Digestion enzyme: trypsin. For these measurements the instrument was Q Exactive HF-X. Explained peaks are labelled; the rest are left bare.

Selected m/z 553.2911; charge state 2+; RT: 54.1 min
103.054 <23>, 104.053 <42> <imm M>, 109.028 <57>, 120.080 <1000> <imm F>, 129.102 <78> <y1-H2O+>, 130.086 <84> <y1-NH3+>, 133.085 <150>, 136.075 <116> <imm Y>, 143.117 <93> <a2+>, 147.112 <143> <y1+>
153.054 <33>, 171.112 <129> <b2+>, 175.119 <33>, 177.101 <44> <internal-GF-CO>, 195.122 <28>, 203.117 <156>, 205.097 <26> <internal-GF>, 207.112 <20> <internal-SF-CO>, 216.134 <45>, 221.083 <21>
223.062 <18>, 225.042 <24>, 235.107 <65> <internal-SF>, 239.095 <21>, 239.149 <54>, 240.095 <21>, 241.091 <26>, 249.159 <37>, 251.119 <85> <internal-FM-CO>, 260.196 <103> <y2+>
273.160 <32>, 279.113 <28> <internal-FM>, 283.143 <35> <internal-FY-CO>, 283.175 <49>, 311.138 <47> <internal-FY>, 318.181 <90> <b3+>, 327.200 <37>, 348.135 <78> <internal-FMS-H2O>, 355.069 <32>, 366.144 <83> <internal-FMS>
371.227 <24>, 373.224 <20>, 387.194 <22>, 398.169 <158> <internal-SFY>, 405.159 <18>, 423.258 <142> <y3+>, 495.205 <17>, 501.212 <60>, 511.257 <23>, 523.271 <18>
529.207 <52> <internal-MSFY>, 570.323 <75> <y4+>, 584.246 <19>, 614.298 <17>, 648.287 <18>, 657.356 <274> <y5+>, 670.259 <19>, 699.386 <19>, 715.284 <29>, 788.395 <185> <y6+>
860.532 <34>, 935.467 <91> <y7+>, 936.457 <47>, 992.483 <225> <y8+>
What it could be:
- LGFMSFYIK, high
PTMs: none
Formula: C55H80N10O12S
Error: -0.1 ppm
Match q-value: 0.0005
Precursor neutral mass: 1104.568 Da
Order taken from the database: none